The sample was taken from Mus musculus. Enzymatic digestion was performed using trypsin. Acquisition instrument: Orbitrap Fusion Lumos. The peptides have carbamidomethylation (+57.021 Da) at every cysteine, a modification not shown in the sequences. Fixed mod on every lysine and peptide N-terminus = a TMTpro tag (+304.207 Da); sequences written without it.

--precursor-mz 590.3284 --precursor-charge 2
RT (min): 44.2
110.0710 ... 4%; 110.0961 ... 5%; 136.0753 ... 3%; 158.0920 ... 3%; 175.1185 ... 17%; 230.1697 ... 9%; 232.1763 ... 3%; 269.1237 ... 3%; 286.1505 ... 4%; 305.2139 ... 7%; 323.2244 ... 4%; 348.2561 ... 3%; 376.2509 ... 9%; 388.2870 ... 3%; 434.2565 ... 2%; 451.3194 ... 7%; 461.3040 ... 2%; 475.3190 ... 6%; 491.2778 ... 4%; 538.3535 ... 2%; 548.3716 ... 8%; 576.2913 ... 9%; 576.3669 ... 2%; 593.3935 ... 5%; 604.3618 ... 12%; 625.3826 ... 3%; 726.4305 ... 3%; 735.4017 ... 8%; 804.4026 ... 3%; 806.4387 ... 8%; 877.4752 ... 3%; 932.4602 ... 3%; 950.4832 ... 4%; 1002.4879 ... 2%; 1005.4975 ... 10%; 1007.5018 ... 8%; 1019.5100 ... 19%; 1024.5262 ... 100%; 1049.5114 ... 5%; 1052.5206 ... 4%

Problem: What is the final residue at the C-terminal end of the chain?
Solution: R (arginine).

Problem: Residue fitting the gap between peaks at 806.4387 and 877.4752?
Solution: They sit 71.0365 apart, and that matches alanine (A) (residue mass 71.0371).

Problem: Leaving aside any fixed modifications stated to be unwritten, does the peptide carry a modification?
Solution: None to report.

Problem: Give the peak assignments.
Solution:
y1 175.1185
y5 576.2913
y7 804.4026
b1 376.2509
b2 475.3190
b3 604.3618
b4 735.4017
b5 806.4387
b6 877.4752
y1-NH3 158.0920
y2-NH3 286.1505
a1 348.2561
a3 576.3669
intact tag 305.2139

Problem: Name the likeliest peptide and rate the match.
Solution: AVEMAAQR
ID confidence: near certain

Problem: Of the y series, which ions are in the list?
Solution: y1, y5 and y7.

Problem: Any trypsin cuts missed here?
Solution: Zero.